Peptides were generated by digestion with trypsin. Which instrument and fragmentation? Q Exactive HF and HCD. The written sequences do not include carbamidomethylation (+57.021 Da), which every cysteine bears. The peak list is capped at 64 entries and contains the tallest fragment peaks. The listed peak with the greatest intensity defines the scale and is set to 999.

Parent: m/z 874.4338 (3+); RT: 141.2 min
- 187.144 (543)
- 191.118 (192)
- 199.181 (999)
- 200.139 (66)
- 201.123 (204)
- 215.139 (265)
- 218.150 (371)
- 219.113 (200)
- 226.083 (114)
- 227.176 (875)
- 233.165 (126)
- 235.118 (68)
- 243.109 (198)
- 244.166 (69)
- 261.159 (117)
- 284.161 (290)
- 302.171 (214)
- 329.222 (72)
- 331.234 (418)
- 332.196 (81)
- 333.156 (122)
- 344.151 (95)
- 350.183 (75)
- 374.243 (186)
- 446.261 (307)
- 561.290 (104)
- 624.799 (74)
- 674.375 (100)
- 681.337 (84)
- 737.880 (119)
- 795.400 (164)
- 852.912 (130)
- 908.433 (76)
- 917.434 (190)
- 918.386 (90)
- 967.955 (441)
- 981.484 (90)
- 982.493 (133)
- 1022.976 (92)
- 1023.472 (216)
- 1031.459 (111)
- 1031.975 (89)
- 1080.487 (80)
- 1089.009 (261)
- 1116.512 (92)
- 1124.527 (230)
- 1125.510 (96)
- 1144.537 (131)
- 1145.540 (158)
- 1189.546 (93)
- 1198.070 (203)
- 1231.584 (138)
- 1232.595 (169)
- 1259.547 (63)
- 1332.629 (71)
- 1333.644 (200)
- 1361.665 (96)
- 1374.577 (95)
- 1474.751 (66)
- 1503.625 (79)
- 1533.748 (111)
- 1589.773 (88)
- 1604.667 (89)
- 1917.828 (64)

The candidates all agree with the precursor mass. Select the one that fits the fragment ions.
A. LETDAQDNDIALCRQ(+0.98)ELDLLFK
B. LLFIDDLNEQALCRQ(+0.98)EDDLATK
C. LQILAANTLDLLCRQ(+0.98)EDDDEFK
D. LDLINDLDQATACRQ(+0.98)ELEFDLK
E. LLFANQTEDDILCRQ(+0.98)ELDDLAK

E. Number of matched b and y ions: 1 for A, 4 for B, 0 for C, 0 for D and 22 for E.

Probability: 95%
Fragment assignments: {"191.118": "FA-CO internal", "199.181": "a2", "200.139": "y2-H2O", "201.123": "y2-NH3", "218.150": "y2", "219.113": "FA internal", "227.176": "b2", "233.165": "LF-CO internal", "243.109": "NQ internal", "261.159": "LF internal", "331.234": "y3", "332.196": "LFA internal", "333.156": "FAN internal", "374.243": "b3", "446.261": "y4", "561.290": "y5", "624.799": "y10++", "674.375": "y6", "681.337": "y11++", "737.880": "y12++", "795.400": "y13++", "852.912": "y14++", "908.433": "y15-H2O++", "917.434": "y15++", "967.955": "y16++", "1022.976": "y17-H2O++", "1023.472": "y17-NH3++", "1031.975": "y17++", "1080.487": "y18-NH3++", "1089.009": "y18++", "1124.527": "y19++", "1189.546": "y20-NH3++", "1198.070": "y20++", "1231.584": "y10-NH3", "1232.595": "y10-NH3 13C", "1361.665": "y11", "1474.751": "y12", "1533.748": "b13", "1589.773": "y13"}